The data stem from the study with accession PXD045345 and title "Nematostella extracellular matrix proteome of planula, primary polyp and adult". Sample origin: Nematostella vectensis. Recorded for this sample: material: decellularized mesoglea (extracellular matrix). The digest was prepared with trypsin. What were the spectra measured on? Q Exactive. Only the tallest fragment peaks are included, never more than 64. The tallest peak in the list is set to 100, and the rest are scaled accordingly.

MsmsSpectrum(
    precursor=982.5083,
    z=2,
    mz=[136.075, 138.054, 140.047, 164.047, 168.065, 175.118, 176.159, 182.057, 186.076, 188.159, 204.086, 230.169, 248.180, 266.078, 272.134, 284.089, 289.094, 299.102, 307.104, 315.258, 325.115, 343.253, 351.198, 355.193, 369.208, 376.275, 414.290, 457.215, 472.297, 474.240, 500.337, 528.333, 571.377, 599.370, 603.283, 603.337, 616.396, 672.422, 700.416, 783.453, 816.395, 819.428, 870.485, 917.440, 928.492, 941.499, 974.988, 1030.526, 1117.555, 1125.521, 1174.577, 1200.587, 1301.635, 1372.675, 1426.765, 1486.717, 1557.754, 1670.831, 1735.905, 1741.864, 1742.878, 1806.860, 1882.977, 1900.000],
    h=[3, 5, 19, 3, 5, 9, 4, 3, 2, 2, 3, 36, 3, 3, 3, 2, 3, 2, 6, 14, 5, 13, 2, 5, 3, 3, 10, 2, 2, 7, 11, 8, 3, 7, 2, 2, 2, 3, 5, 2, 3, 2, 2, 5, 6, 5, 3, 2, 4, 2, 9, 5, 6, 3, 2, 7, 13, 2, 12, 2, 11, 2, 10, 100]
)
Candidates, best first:
1) [+229.1629]-IANATM[+15.9949]SITNVENANR	0.99
Modifications: a TMT 6/10/11-plex tag on the N-terminus and oxidation on M6
Theoretical neutral mass: 1962.9996 Da
Error: +1.3 ppm
Explained intensity: 42%
Protein match: Band 7 domain-containing protein (NEMVEDRAFT_v1g98373, A7RZ14)
Protein positions: 99-114
Species: Nematostella vectensis
Measured neutral mass: 1963.002 Da
Assigned peaks: y1 175.118 | cleaved tag 230.169 | y2-NH3 272.134 | a1 315.258 | b1 343.253 | b2 414.290 | y4-NH3 457.215 | y4 474.240 | a3 500.337 | b3 528.333 | a4 571.377 | b4 599.370 | y5 603.283 | a5 672.422 | b5 700.416 | b6-CH4SO 783.453 | y7 816.395 | b7-CH4SO 870.485 | y8 917.440 | y9 1030.526 | y10 1117.555 | y11-CH4SO 1200.587 | y12-CH4SO 1301.635 | y13-CH4SO 1372.675 | b12-CH4SO 1426.765 | y14-CH4SO 1486.717 | y15-CH4SO 1557.754